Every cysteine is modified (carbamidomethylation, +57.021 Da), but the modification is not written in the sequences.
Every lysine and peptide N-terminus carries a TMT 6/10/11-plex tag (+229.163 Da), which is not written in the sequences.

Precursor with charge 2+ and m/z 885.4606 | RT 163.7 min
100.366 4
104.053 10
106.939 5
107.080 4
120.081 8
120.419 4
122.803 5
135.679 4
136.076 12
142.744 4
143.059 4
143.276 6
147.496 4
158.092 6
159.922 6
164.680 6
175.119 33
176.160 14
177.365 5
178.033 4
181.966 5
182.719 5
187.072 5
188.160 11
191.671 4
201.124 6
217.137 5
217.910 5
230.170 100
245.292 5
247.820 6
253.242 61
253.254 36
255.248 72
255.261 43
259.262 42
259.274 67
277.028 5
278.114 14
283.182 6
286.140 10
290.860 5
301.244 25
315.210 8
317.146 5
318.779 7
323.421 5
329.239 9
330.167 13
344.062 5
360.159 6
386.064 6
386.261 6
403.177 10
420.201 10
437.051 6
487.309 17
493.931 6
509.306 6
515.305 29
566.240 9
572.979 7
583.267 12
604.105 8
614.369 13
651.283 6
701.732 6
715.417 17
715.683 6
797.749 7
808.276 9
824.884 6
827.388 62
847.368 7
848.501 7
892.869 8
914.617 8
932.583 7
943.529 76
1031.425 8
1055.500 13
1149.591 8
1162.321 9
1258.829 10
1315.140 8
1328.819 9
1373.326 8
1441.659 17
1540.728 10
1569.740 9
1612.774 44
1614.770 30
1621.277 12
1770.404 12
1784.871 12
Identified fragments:
104.053 immonium M
136.076 immonium Y
158.092 y1-NH3
175.119 y1
230.170 tag ion
278.114 YGG internal
286.140 GEV internal
301.244 a1
329.239 b1
330.167 EVT internal
360.159 LDM internal
386.261 b2
403.177 y4-NH3
420.201 y4
487.309 a3
515.305 b3
566.240 y5-NH3
583.267 y5
614.369 b4
715.417 b5
827.388 y7
943.529 b7
1055.500 y9
1441.659 y13
Call: VGEVTLDMIYGGMR - 99%
Mods: only the fixed ones
Elemental formula: C74[13C]4H129N18[15N]O23S2
Calculated mass: 1768.9055 Da
Bond coverage: 9 of 13
From protein: Citrate synthase (MGAL_10B048303, A0A8B6C153)
Protein positions: 62-75
Protein's organism: Mytilus galloprovincialis
Order not shown by the fragments: L6-D7, M8-I9, G11-M13

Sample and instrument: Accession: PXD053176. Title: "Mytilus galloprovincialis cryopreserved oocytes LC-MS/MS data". Organism(s): Mytilus galloprovincialis. Sample details: material: oocytes; multiplexed conditions: seawater control, DMSO 1.5 M, ethylene glycol 1.5 M, each cryoprotectant with flash freezing or monitored slow freezing; fraction: 6. Enzyme used for proteolysis: trypsin. MS used: LTQ Orbitrap Elite.